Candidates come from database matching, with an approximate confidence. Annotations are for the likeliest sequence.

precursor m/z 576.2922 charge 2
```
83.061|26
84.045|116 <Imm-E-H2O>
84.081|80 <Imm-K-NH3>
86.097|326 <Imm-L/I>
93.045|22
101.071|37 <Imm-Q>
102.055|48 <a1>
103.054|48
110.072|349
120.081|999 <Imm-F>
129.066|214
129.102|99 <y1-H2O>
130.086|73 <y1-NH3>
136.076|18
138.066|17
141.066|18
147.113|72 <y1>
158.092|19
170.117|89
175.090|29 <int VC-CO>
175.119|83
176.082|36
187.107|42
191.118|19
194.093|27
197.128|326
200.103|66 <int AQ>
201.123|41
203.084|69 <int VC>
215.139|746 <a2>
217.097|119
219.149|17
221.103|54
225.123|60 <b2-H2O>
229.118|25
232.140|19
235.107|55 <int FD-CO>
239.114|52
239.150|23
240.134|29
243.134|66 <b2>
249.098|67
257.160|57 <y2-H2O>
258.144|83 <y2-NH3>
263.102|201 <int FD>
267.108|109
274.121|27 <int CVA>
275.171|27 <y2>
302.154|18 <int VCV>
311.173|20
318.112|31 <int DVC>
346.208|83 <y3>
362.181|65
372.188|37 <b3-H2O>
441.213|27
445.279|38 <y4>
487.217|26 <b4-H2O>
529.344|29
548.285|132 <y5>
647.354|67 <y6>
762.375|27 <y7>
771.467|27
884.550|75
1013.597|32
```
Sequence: EIFDVCVAQK
Reliability: almost certain
Alternatives: none
Cleavages seen: 8 of 9
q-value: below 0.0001
Protein: succinate dehydrogenase (sdhA, A0A0B6AK92)
Species: Priestia megaterium
Precursor neutral mass: 1150.570 Da
Stretches of unproven order: E1-I2

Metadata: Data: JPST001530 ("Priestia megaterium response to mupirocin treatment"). Source species: Priestia megaterium NBRC 15308 = ATCC 14581. Recorded for this sample: strain: NBRC 15308 (ATCC 14581). The proteins had been digested by trypsin. Instrument: Q Exactive.